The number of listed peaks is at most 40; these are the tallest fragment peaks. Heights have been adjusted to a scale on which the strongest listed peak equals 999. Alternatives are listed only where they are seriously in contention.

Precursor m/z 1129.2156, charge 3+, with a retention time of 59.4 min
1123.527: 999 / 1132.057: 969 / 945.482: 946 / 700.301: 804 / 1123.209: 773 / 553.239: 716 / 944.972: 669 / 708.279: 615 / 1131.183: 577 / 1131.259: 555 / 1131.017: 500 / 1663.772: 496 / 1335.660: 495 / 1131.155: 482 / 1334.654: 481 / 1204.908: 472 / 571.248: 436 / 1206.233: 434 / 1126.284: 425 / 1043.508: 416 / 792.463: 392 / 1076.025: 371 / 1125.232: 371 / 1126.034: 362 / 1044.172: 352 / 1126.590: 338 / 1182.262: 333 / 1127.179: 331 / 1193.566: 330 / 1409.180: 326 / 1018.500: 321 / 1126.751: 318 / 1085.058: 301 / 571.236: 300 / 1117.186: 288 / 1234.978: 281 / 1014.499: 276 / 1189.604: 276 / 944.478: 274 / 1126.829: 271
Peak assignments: 792.463 [y7], 944.972 [y16 2+], 1018.500 [y17 2+ +M[+15.9949]], 1132.057 [y19 2+ +LN], 1334.654 [y22 2+ +YEI], 1043.508 [y26 3+], 571.248 [b5], 553.239 [b5-H2O], 700.301 [b6-H2O], 1123.209 [parent-H2O 3+], 945.482 [y16 2+ isotope]
Leading candidate: EQQNAFYEILNM[+15.9949]PN[+0.9840]LNEEQRN[+0.9840]GFIQSLK
ID confidence: doubtful
Other candidates: EQQNAFYEILNM[+15.9949]PNLN[+0.9840]EEQRN[+0.9840]GFIQSLK - doubtful; EQQNAFYEILNM[+15.9949]PNLNEEQ[+0.9840]RN[+0.9840]GFIQSLK - doubtful

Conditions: Species: Candidatus Lokiarchaeum ossiferum. The sample: material: formaldehyde-crosslinked cell lysate; treatment: anti-Lokiactin antibody pull-down; extract: immunoprecipitation, on-bead digest. The peptides come from proteins digested with trypsin. MS used: timsTOF HT.